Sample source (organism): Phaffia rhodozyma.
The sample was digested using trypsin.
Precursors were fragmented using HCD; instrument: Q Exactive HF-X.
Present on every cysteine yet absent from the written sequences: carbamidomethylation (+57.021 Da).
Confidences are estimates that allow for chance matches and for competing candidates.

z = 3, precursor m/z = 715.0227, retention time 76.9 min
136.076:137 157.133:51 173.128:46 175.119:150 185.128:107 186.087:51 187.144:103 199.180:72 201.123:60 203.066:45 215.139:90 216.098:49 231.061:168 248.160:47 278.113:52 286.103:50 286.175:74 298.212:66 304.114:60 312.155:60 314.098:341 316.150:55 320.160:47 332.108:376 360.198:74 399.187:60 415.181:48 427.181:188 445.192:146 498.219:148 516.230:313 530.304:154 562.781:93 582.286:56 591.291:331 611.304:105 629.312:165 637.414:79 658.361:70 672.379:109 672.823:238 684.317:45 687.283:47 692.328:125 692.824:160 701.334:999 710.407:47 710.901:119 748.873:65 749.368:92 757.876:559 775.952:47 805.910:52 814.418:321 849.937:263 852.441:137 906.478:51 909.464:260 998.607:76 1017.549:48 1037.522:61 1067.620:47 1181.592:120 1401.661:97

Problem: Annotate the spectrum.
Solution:
* 701.334 = y14^2
* 757.876 = y15^2
* 332.108 = b3
* 314.098 = b3-H2O
* 591.291 = y12^2
* 814.418 = y16^2
* 516.230 = b5
* 849.937 = y17^2
* 909.464 = y9
* 672.823 = y13^2
* 427.181 = b4-H2O
* 231.061 = b2
* 629.312 = b6
* 692.824 = y14-NH3^2
* 530.304 = y5
* 175.119 = y1
* 498.219 = b5-H2O
* 445.192 = b4
* 136.076 = immonium Y
* 852.441 = y8
* 692.328 = y14-H2O^2
* 185.128 = int LA
* 611.304 = b6-H2O
* 187.144 = int TL-CO
* 1401.661 = y14
* 562.781 = y11^2
* 749.368 = y15-NH3^2
* 215.139 = int TL
* 360.198 = y3
* 286.175 = int TLA
* 658.361 = y6
* 298.212 = int LAL
* 748.873 = y15-H2O^2
* 1037.522 = y10
* 304.114 = a3
* 582.286 = y12-H2O^2
* 805.910 = y16-NH3^2
* 278.113 = int GYG
* 906.478 = y18^2
* 186.087 = int QG
* 157.133 = int LA-CO
* 216.098 = int SQ
* 203.066 = a2

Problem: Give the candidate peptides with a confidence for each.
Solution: DDTLALIGYGSQGHGQGLNAR
Estimated confidence: secure, 99%

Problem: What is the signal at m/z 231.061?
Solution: The m/z 231.061 peak is b2, meaning the first 2 residues (DD), charge 1+.

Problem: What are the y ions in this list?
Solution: y1, y3, y5, y6, y8, y9, y10, y11, y12, y13, y14, y15, y16, y17 and y18.